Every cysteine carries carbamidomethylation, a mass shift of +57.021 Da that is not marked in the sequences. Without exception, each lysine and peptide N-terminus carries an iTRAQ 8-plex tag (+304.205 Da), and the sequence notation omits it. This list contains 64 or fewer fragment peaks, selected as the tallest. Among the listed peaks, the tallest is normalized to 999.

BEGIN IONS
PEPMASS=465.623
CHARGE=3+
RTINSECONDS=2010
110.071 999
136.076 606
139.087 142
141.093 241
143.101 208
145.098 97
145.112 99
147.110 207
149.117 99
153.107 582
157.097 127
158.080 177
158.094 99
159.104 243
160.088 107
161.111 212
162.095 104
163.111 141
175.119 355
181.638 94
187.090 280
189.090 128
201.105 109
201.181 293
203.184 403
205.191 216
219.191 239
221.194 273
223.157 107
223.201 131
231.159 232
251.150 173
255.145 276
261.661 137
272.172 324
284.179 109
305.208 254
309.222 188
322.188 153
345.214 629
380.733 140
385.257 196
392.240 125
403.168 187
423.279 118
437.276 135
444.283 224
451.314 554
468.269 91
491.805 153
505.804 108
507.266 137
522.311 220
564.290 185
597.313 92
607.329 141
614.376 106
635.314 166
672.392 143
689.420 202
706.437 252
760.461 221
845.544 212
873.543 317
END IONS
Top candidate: RIDALHLPR
Assignment confidence: secure
Close rivals: none found
Mods: only the fixed ones; Measured neutral mass: 1393.847 Da
Annotated peaks:
* 110.071 = H immonium
* 158.094 = y1-NH3
* 175.119 = y1
* 231.159 = b1++
* 255.145 = y2-NH3
* 261.661 = y4++
* 272.172 = y2
* 322.188 = internal ALH
* 345.214 = b3++
* 380.733 = b4++
* 385.257 = y3
* 437.276 = b5++
* 505.804 = b6++
* 522.311 = y4
* 672.392 = b3-NH3
* 689.420 = b3
* 706.437 = y6
* 760.461 = b4
* 845.544 = a5
* 873.543 = b5

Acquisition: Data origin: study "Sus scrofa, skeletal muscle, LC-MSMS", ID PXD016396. The sample analysed here came from Sus scrofa domesticus. Experimental condition: run type: fraction series; strain: Duroc x Landrace x Large White crossbred; material: longissimus dorsi skeletal muscle; multiplexed diets: control (1.31% lysine), lysine deficiency (0.83% lysine), lysine rescue, pooled reference; fraction: 10. The digesting enzyme was trypsin. Acquisition: HCD on Orbitrap Fusion.